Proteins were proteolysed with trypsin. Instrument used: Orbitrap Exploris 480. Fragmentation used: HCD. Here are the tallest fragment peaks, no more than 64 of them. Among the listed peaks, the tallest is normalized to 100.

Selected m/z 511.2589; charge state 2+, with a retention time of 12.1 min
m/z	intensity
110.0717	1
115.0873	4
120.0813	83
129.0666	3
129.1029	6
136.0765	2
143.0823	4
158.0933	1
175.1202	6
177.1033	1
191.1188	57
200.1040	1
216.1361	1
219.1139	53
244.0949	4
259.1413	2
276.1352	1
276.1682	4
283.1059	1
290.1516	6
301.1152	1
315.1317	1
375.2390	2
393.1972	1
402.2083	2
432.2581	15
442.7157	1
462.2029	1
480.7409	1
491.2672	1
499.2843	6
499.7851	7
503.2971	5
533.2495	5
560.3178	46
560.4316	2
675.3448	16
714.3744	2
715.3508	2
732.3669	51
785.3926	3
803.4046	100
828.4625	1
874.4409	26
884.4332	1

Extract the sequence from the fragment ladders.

Precursor neutral mass is 1020.503 Da (m/z 511.2589, charge state 2+).

Starting from water plus a proton (19.018), the y series reads from the C-terminus:
y1 175.1202: +156.1024 = R
y2 276.1682: +101.0480 = T
y3 375.2390: +99.0708 = V
y4 432.2581: +57.0191 = G
y5 503.2971: +71.0390 = A
y6 560.3178: +57.0207 = G
y7 675.3448: +115.0270 = D
y8 732.3669: +57.0221 = G
y9 803.4046: +71.0377 = A
y10 874.4409: +71.0363 = A
MH+ - last y ion: 147.07 = F

b series (read from the N-terminus; start 1.007, a proton):
b2 219.1139: +218.1066 = a gap (could be A + F, in either order)
b3 290.1516: +71.0377 = A
b5 462.2029: +172.0513 = a gap (could be D + G, in either order)

The matched peptide is FAAGDGAGVTR, calculated mass 1020.499 Da.

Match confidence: high, 99%
Identified fragments: int(AA-CO) 115.09; imm(F) 120.08; int(AG) 129.07; int(AA) 143.08; y1-NH3+ 158.09; y1+ 175.12; a2+ 191.12; int(AAG) 200.10; b2+ 219.11; int(AGD) 244.09; y2-NH3+ 259.14; y2+ 276.17; b3+ 290.15; int(AGDG) 301.12; int(AAGD) 315.13; y3+ 375.24; y9-H2O++ 393.20; y9++ 402.21; y4+ 432.26; b5+ 462.20; y5+ 503.30; y6+ 560.32; y7+ 675.34; y8+ 732.37; y9-H2O+ 785.39; y9+ 803.40; y10+ 874.44